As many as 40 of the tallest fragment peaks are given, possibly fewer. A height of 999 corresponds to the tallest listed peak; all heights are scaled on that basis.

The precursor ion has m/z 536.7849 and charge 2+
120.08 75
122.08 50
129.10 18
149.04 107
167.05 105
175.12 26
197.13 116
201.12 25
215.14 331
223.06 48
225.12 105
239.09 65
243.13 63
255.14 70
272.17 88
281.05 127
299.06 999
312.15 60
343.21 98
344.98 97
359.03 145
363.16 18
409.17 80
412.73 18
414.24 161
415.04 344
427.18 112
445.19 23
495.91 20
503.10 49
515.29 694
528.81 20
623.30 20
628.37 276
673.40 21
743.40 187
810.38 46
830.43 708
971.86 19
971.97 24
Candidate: ELSDITAAPR
Posterior probability: 99%
Calculated monoisotopic mass: 1071.5560 Da
Backbone bonds with an ion: 8 of 9
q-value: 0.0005
From protein: Dynein heavy chain (SS50377_11139, V6M597)
Residues: 2397-2406
Observed mass: 1071.555 Da
Ions assigned: 175.12 (y1+), 272.17 (y2+), 343.21 (y3+), 414.24 (y4+), 515.29 (y5+), 628.37 (y6+), 743.40 (y7+), 830.43 (y8+), 243.13 (b2+), 445.19 (b4+), 255.14 (y2-NH3+), 225.12 (b2-H2O+), 312.15 (b3-H2O+), 427.18 (b4-H2O+), 215.14 (a2+), 201.12 (internal LS)

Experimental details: The sample originates from Spironucleus salmonicida. Native anti-HA co-immunoprecipitation from wild-type and HA-CHC transgenic S. salmonicida trophozoites without cross-linking; SDS-PAGE, Instant blue staining, in-gel trypsin digestion; label-free LC-MS/MS on Orbitrap Fusion Lumos; Scaffold spectral-count filtering. Sample details: extract: native anti-HA co-immunoprecipitation eluate. Protein digestion was performed with trypsin. Measurements were performed with Orbitrap Fusion Lumos as the instrument.